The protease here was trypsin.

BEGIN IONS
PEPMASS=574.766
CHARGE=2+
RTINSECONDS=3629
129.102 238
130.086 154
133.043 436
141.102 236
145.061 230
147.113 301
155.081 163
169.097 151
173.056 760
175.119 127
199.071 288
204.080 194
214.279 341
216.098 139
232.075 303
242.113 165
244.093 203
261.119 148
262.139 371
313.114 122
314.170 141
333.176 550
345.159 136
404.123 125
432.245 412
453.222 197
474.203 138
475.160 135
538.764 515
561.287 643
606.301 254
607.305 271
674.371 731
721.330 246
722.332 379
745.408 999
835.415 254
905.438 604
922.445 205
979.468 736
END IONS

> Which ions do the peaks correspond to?
m/z 147.113: y1+ +K
m/z 262.139: y2+ +D
m/z 333.176: y3+ +A
m/z 432.245: y4+ +V
m/z 561.287: y5+ +E
m/z 674.371: y6+ +I
m/z 745.408: y7+ +A
m/z 905.438: y8+ +C(cam)
m/z 453.222: y8++
m/z 173.056: b2+ +N(deam)G
m/z 244.093: b3+ +A
m/z 404.123: b4+ +C(cam)
m/z 475.160: b5+ +A
m/z 129.102: y1-H2O+
m/z 130.086: y1-NH3+
m/z 145.061: a2+
m/z 216.098: a3+
m/z 204.080: AC(cam)-CO internal
m/z 232.075: AC(cam) internal
m/z 314.170: AIE internal
m/z 345.159: C(cam)AI internal
m/z 474.203: C(cam)AIE internal
m/z 133.043: imm. C(cam)

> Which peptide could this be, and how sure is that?
N(deam)GAC(cam)AIEVADK (very strong)